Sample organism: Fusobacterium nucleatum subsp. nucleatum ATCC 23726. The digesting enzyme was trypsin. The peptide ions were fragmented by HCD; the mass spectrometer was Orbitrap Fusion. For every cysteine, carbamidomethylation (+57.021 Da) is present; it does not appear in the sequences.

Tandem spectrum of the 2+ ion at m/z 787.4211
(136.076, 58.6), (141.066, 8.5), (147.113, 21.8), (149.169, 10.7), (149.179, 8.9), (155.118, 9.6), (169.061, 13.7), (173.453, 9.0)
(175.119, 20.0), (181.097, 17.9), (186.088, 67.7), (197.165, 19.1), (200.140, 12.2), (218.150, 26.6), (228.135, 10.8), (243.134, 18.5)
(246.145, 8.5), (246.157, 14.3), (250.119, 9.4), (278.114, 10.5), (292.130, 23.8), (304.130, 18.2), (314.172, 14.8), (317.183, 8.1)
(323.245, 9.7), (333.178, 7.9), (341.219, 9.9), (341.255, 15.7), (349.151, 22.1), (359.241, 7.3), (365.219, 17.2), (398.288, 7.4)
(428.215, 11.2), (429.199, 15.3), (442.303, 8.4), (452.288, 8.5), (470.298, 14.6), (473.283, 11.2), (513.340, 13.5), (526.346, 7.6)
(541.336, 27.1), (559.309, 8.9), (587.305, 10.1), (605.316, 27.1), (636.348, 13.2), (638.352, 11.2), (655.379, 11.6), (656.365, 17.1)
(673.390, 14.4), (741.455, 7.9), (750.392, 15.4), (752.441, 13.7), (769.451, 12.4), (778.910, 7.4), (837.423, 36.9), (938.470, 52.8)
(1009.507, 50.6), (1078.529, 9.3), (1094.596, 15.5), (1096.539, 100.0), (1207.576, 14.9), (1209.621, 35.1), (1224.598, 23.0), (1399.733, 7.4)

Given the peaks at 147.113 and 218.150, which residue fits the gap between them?
The interval measures 71.037 and matches alanine (A), residue mass 71.037.

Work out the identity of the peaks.
y1 at 147.113, y2-H2O at 200.140, y2 at 218.150, y3 at 365.219, b3 at 398.288, b4 at 526.346, b10 2+ at 605.316, b6 at 752.441, prec-NH3 2+ at 778.910, b9 at 1094.596, b10 at 1209.621

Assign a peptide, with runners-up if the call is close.
KLRQPELNDDFAK, 0.99
Another precursor seems to contribute: ANYQSATSNYNIAR (2+), giving y1 at 175.119, b2 at 186.088, y2 at 246.157, b3 at 349.151, y3 at 359.241, y4 at 473.283, y5 at 636.348, y6 at 750.392, y7 at 837.423, y8 at 938.470, y9 at 1009.507, y10 at 1096.539, y11 at 1224.598